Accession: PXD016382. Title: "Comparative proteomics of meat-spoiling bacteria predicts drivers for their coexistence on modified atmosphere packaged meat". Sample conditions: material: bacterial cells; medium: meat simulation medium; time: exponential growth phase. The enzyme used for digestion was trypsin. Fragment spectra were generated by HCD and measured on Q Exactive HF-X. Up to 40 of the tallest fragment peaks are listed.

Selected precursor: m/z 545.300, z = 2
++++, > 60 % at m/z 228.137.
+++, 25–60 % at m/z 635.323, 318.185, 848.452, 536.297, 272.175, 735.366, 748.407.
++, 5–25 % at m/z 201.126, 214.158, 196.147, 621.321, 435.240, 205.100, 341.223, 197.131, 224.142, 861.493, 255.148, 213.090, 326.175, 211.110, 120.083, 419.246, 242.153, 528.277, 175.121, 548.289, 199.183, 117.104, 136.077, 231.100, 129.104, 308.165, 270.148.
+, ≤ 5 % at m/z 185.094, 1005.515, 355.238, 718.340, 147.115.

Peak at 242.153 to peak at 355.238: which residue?
With a residue mass of 113.084, leucine or isoleucine (L/I) matches the gap of 113.085.

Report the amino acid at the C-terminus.
R (arginine).

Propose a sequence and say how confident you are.
- QLLNWYPR (high)

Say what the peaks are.
y1	175.121
y2	272.175
y3	435.240
y4	621.321
y5	735.366
y6	848.452
b2	242.153
b3	355.238
y2-NH3	255.148
y5-NH3	718.340
b2-H2O	224.142
a2	214.158
prec-H2O^2	536.297
int. LLN	341.223
imm. Y	136.077
Probable co-eluting peptide: ETLLSEFPR, charge 2, m/z 546.30; its peaks: b2 231.100, y3 419.246, y4 548.289, y5 635.323, y6 748.407, y7 861.493